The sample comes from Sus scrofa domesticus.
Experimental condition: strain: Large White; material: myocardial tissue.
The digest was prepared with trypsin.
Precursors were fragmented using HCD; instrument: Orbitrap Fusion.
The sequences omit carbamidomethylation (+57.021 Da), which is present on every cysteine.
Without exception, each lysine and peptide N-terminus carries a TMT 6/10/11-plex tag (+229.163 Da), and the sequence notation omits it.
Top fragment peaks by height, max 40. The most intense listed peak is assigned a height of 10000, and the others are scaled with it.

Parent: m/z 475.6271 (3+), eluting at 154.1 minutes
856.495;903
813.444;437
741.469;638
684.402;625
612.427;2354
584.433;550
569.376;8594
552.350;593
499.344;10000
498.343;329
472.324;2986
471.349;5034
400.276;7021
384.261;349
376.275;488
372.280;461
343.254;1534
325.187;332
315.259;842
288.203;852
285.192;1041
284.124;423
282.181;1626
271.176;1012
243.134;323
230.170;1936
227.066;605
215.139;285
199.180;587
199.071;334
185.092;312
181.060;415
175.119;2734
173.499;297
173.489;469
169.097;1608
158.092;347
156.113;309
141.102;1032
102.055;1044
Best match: LGVIEDPALIR, firm
Molecular formula: C62[13C]4H114N15[15N]O18 | Monoisotopic mass: 1423.8602 Da | Precursor mass error: -0.5 ppm | Bonds covered: 9 of 10 | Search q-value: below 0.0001 | Source protein: NADH dehydrogenase [ubiquinone] 1 beta subcomplex subunit 4 (NDUFB4, A0A8D1I4J9) | Residues: 57-67 | Observed mass: 1423.859 Da
Identified fragments:
mz,ion
499.344,b3
569.376,y5
400.276,b2
471.349,a3
472.324,y4
175.119,y1
612.427,b4
230.170,whole tag
282.181,int(PAL)
169.097,int(PA)
343.254,b1
102.055,E immonium
285.192,y5^2
141.102,int(PA-28)
271.176,y2-17
856.495,b6
288.203,y2
315.259,a1
741.469,b5
684.402,y6
552.350,y5-17
584.433,a4
372.280,a2
813.444,y7
284.124,int(DPA)
384.261,y3-17
158.092,y1-17
243.134,int(IE)
215.139,int(IE-28)